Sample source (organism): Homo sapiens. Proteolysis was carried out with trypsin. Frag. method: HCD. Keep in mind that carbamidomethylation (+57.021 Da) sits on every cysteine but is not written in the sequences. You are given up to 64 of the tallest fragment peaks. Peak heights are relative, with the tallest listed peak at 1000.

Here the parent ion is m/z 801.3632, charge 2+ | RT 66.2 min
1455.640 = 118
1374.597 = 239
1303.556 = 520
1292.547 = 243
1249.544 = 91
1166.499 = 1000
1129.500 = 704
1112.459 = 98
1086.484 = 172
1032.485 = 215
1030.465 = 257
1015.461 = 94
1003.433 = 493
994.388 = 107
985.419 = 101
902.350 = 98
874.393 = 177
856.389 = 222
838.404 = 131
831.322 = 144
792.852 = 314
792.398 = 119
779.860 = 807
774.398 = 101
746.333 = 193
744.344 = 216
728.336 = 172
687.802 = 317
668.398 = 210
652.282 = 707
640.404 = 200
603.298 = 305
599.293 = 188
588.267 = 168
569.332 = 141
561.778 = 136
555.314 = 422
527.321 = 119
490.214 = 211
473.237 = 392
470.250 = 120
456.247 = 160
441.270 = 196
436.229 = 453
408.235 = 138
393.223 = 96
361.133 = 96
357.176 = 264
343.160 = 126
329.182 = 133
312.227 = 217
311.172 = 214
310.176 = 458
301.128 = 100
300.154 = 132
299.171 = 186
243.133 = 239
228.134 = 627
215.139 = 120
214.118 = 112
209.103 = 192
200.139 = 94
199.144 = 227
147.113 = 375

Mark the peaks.
147.113 is y1 +K, 310.176 is y2 +Y, 473.237 is y3 +Y, 588.267 is y4 +D, 746.333 is y6 +SA, 874.393 is y7 +Q, 1003.433 is y8 +E, 1166.499 is y9 +Y, 1303.556 is y10 +H, 652.282 is y10++, 1374.597 is y11 +A, 687.802 is y11++, 744.344 is y12++ +I, 228.134 is b2 +(carb)-AI, 299.171 is b3 +A, 436.229 is b4 +H, 599.293 is b5 +Y, 728.336 is b6 +E, 856.389 is b7 +Q, 1292.547 is b11, 985.419 is y8-H2O, 1112.459 is b10-NH3, 200.139 is a2, 408.235 is a4, 792.852 is prec-NH3++, 209.103 is int(AH), 301.128 is int(HY)

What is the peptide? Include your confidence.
{"(carb)-AIAHYEQSADYYK": "near certain"}

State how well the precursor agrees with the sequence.
The deviation from the calculated m/z of 801.3652 is -2.5 ppm.

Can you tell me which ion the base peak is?
m/z 1166.499 is due to y9, that is, the last 9 residues (YEQSADYYK), charge 1+.